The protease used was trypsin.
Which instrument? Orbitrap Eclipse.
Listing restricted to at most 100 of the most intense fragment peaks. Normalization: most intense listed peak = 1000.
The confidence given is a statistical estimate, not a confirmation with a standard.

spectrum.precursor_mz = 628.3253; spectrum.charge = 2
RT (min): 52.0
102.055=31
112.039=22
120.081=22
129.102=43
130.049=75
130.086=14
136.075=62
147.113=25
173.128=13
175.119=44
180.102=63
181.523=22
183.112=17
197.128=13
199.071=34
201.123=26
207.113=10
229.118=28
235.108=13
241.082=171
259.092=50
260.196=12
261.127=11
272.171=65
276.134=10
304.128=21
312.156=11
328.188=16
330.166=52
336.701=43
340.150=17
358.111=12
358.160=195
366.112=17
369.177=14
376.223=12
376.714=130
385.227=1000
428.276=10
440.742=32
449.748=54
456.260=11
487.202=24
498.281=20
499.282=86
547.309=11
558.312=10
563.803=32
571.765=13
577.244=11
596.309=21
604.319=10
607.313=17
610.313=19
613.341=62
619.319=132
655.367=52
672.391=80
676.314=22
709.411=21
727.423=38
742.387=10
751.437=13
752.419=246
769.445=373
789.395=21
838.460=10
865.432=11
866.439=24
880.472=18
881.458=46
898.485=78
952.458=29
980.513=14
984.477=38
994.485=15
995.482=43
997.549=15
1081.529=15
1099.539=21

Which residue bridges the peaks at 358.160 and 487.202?
Observed difference: 129.042. Matching residue: glutamate (E). Residue mass: 129.043.

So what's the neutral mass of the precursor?
1254.636 Da, from (m/z − 1.00728) × 2.

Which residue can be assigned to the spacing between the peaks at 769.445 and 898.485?
It works out to 129.040, which fits glutamate (E) (residue mass 129.043).

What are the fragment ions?
102.055 a1; 120.081 Imm-F; 130.049 b1; 175.119 y1; 201.123 internal EV-CO; 229.118 internal EV; 241.082 b2-H2O; 259.092 b2; 272.171 y2; 328.188 y5-NH3++; 330.166 a3; 336.701 y5++; 340.150 b3-H2O; 358.160 b3; 376.714 y6-NH3++; 385.227 y6++; 428.276 y3; 440.742 y7-H2O++; 449.748 y7++; 487.202 b4; 498.281 internal PPFR; 499.282 y8++; 558.312 y4-NH3; 563.803 y9++; 619.319 p-H2O++; 655.367 y5-NH3; 672.391 y5; 752.419 y6-NH3; 769.445 y6; 880.472 y7-H2O; 881.458 y7-NH3; 898.485 y7; 984.477 b8; 997.549 y8; 1081.529 b9

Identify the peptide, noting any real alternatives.
1) [+42.0106]-SEVEPPFRPR (confidence 99%)